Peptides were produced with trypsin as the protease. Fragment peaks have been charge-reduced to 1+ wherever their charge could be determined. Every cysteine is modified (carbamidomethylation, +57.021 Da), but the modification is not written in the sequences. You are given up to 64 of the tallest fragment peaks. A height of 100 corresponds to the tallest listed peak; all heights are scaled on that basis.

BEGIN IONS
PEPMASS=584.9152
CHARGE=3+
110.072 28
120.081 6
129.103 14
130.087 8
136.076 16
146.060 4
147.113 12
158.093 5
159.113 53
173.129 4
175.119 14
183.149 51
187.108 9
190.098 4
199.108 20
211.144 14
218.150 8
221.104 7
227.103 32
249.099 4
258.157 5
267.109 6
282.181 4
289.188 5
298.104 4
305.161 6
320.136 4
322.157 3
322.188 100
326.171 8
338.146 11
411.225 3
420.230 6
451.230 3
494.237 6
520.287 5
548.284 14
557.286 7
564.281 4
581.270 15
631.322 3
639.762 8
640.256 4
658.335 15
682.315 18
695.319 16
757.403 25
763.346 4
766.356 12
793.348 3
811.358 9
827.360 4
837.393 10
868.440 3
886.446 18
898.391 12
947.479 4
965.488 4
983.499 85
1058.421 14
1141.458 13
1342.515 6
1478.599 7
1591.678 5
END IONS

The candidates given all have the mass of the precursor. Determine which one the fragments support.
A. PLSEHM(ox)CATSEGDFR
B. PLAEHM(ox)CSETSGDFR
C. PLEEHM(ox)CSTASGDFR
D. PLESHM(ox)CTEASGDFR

B fits best. Matching the b and y ions to the spectrum gives 6 for A, 14 for B, 5 for C and 6 for D.

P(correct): 99%
Fragment matches: 175.119 y1, 322.188 y2, 494.237 y4, 581.270 y5, 682.315 y6, 811.358 y7, 898.391 y8, 1058.421 y9, 1342.515 y11, 211.144 b2, 282.181 b3, 411.225 b4, 548.284 b5, 695.319 b6, 158.093 y1-NH3, 305.161 y2-NH3, 793.348 y7-H2O, 1141.458 y10-CH4SO, 1478.599 y13-CH4SO, 1591.678 y14-CH4SO, 631.322 b6-CH4SO, 183.149 a2, 520.287 a5, 249.099 internal EH-H2O, 267.109 internal EH, 320.136 internal AEH-H2O, 338.146 internal AEH, 451.230 internal LAEH, 110.072 immonium H, 120.081 immonium F